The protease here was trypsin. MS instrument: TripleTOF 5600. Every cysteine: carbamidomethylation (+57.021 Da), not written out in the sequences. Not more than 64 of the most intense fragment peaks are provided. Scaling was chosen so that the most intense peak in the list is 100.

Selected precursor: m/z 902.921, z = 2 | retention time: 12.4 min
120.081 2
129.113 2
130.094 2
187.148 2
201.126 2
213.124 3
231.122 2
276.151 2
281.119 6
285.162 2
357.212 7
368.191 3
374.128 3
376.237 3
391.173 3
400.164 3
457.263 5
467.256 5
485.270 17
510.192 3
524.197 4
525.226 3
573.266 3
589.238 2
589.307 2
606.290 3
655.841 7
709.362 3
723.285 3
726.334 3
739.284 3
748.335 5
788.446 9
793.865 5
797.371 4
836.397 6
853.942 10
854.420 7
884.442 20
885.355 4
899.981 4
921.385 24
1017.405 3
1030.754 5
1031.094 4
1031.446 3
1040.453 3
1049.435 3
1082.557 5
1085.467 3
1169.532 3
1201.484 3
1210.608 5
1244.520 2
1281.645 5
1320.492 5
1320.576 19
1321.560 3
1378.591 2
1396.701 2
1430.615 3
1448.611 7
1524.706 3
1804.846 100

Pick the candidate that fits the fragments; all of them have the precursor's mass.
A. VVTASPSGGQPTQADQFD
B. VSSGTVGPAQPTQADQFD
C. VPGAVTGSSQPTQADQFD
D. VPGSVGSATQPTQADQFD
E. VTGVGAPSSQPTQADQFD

E, peptide VTGVGAPSSQPTQADQFD. Matched fragment ions of the b and y series: 9 for A, 9 for B, 9 for C, 9 for D and 14 for E.

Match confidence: 99%
Fragment assignments:
  120.081 imm. F
  201.126 b2
  357.212 b4
  467.256 b6-H2O
  485.270 b6
  524.197 y4
  723.285 y6
  884.442 b10
  921.385 y8
  1031.446 y9-H2O
  1049.435 y9
  1082.557 b12
  1210.608 b13
  1281.645 b14
  1320.576 y12
  1430.615 y14-H2O
  1448.611 y14
  1524.706 b16